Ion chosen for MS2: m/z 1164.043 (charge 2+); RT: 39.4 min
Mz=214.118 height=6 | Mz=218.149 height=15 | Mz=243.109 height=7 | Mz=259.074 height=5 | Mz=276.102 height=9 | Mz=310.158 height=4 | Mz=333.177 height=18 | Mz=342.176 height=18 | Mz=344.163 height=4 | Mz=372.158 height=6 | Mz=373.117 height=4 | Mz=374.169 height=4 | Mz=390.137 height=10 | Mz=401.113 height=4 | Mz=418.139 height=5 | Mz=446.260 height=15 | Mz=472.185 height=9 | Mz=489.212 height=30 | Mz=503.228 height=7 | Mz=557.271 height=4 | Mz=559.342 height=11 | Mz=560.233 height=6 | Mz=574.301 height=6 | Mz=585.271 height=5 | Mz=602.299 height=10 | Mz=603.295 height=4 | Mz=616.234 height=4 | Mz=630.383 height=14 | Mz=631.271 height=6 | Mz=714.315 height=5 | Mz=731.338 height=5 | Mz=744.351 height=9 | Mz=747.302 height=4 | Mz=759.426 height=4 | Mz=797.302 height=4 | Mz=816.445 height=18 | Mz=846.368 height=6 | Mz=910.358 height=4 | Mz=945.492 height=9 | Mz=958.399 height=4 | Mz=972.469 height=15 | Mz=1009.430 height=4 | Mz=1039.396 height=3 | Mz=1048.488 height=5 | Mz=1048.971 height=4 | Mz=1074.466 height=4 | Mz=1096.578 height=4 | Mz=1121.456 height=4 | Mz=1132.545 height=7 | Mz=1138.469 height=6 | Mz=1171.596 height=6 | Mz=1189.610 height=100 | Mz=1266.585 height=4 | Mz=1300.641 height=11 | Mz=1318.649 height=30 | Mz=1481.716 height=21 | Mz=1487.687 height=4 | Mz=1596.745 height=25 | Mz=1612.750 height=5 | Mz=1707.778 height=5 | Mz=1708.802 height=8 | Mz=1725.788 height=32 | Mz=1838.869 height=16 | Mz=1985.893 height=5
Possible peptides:
1. VNQM(ox)IEDYEPFEGEALLDAK, 0.99
Molecular formula: C102H155N23O37S
Intensity explained: 80%
Bond coverage: 16 of 19
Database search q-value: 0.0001
Peaks accounted for:
Mz=214.118 height=6 assignment=b2 | Mz=218.149 height=15 assignment=y2 | Mz=243.109 height=7 assignment=int. NQ | Mz=259.074 height=5 assignment=? | Mz=276.102 height=9 assignment=int. QM(ox) | Mz=310.158 height=4 assignment=? | Mz=333.177 height=18 assignment=y3 | Mz=342.176 height=18 assignment=b3 | Mz=344.163 height=4 assignment=? | Mz=372.158 height=6 assignment=? | Mz=373.117 height=4 assignment=? | Mz=374.169 height=4 assignment=int. EPF | Mz=390.137 height=10 assignment=? | Mz=401.113 height=4 assignment=? | Mz=418.139 height=5 assignment=? | Mz=446.260 height=15 assignment=y4 | Mz=472.185 height=9 assignment=b4-NH3 | Mz=489.212 height=30 assignment=b4 | Mz=503.228 height=7 assignment=int. NQM(ox)I | Mz=557.271 height=4 assignment=? | Mz=559.342 height=11 assignment=y5 | Mz=560.233 height=6 assignment=int. PFEGE | Mz=574.301 height=6 assignment=a5 | Mz=585.271 height=5 assignment=b5-NH3 | Mz=602.299 height=10 assignment=b5 | Mz=603.295 height=4 assignment=? | Mz=616.234 height=4 assignment=? | Mz=630.383 height=14 assignment=y6 | Mz=631.271 height=6 assignment=int. PFEGEA | Mz=714.315 height=5 assignment=b6-NH3 | Mz=731.338 height=5 assignment=b6 | Mz=744.351 height=9 assignment=? | Mz=747.302 height=4 assignment=? | Mz=759.426 height=4 assignment=y7 | Mz=797.302 height=4 assignment=? | Mz=816.445 height=18 assignment=y8 | Mz=846.368 height=6 assignment=b7 | Mz=910.358 height=4 assignment=? | Mz=945.492 height=9 assignment=y9 | Mz=958.399 height=4 assignment=? | Mz=972.469 height=15 assignment=? | Mz=1009.430 height=4 assignment=b8 | Mz=1039.396 height=3 assignment=? | Mz=1048.488 height=5 assignment=y18-H2O++ | Mz=1048.971 height=4 assignment=y18-NH3++ | Mz=1074.466 height=4 assignment=b9-CH4SO | Mz=1096.578 height=4 assignment=? | Mz=1121.456 height=4 assignment=b9-NH3 | Mz=1132.545 height=7 assignment=? | Mz=1138.469 height=6 assignment=b9 | Mz=1171.596 height=6 assignment=y11-H2O | Mz=1189.610 height=100 assignment=y11 | Mz=1266.585 height=4 assignment=? | Mz=1300.641 height=11 assignment=y12-H2O | Mz=1318.649 height=30 assignment=y12 | Mz=1481.716 height=21 assignment=y13 | Mz=1487.687 height=4 assignment=? | Mz=1596.745 height=25 assignment=y14 | Mz=1612.750 height=5 assignment=? | Mz=1707.778 height=5 assignment=y15-H2O | Mz=1708.802 height=8 assignment=? | Mz=1725.788 height=32 assignment=y15 | Mz=1838.869 height=16 assignment=y16 | Mz=1985.893 height=5 assignment=y17

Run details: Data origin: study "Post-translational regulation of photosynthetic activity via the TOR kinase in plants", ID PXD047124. Derived from Nicotiana benthamiana. The sample: material: leaf; treatment: biotin labelling; extract: streptavidin enrichment of biotinylated proteins. Cleavage enzyme: trypsin. Measured on Q Exactive (HCD).